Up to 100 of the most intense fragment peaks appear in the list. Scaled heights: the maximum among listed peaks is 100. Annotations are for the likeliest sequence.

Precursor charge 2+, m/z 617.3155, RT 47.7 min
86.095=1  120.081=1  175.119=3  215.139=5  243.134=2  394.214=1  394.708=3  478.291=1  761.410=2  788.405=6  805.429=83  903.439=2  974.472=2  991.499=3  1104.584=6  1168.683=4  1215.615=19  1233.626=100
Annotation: y1 +R 175.119, y3 +RF 478.291, y6 +PTE 805.429, y8 +AD 991.499, y9 +L 1104.584, b2 +EL 243.134, y6-NH3 788.405, y6-H2O++ 394.214, y6-NH3++ 394.708, y7-NH3 903.439, y8-NH3 974.472, a2 215.139, parent 1233.626, imm(L/I) 86.095, imm(F) 120.081
Interpretation: ELADPTERFR
Match confidence: very strong, 99%
Runners-up: none
Modified residues: none | Share of listed intensity explained: 90% | Bond coverage: 5 of 9 | Protein's organism: Homo sapiens | Measured neutral mass: 1232.616 Da | Order not fixed by the main ion series: A3-D4, P5-E7, R8-F9

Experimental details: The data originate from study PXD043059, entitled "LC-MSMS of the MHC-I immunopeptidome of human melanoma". In terms of species, the sample is from Homo sapiens. The study maps the MHC class I immunopeptidome of human melanoma to identify tumor antigens for immunotherapy. HLA class I-bound peptides were immunopurified and sequenced by LC-MS/MS, and the peptides were identified against sample-specific databases built from RNA-sequencing. The deposited runs come from several melanoma samples (cell lines or tumor tissues), each injected once or twice, with no treatment groups. Experimental condition: extract: MHC class I immunoprecipitated peptides. These are peptides measured without any protease digest. What were the spectra measured on? orbitrap.